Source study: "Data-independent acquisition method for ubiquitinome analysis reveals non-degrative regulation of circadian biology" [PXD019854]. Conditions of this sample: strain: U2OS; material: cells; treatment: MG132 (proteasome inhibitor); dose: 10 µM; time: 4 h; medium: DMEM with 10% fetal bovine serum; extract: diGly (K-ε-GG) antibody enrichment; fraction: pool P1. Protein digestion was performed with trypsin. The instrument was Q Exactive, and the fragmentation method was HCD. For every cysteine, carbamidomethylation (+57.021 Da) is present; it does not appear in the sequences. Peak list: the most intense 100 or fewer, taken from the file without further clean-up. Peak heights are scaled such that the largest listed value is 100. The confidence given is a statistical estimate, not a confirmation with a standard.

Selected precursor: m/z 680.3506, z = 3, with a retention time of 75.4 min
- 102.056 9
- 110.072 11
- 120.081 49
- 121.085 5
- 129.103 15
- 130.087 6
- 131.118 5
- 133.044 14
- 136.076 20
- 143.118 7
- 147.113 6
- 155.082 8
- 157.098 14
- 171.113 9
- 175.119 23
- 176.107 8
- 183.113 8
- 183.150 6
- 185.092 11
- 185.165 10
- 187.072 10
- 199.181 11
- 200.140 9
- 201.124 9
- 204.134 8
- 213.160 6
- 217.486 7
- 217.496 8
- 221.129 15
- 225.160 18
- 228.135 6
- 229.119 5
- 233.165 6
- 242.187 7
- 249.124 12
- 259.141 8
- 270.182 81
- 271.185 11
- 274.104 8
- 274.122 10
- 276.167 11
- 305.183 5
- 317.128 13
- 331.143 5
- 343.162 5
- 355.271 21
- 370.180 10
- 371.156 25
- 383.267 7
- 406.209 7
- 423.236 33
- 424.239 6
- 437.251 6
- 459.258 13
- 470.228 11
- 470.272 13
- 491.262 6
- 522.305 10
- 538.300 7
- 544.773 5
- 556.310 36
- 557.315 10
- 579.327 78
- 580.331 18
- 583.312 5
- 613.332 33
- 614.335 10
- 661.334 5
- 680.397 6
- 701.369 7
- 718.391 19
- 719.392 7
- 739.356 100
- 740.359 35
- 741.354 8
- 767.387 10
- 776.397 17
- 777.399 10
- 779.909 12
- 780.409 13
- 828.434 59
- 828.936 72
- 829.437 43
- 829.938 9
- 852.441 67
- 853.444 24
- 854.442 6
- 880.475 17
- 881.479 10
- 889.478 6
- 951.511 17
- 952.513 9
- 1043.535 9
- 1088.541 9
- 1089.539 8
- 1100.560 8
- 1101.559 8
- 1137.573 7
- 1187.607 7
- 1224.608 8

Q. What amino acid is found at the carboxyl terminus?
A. R (arginine).

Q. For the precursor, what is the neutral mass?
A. From (m/z − 1.00728) × 3 we get 2038.030 Da.

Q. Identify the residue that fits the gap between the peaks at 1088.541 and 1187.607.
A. A gap of 99.066 fits valine (V), residue mass 99.068.

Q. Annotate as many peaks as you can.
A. 102.06 is E immonium, 120.08 is F immonium, 121.09 is F immonium+i, 133.04 is C(cam) immonium, 175.12 is y1, 221.13 is a2, 249.12 is b2, 259.14 is y2-NH3, 274.10 is int SGE, 276.17 is y2, 317.13 is int CGV, 331.14 is int LCG, 370.18 is y6^2, 371.16 is int PSGE, 406.21 is y3-NH3, 423.24 is y3, 424.24 is y3+i, 470.23 is int PSGEV, 470.27 is int K[+114.0429]NL, 491.26 is b3, 522.31 is y4, 544.77 is b9^2, 579.33 is y5, 580.33 is y5+i, 583.31 is int PSGEVL, 661.33 is y12^2, 701.37 is b5-NH3, 718.39 is b5, 719.39 is b5+i, 739.36 is y6, 740.36 is y6+i, 852.44 is y7, 853.44 is y7+i, 854.44 is y7+2i, 951.51 is y8, 952.51 is y8+i, 1088.54 is b9, 1089.54 is b9+i, 1137.57 is y10, 1187.61 is b10, 1224.61 is y11

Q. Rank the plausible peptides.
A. FTK[+114.0429]NLPSGEVLCGVFTR
Reliability: 99%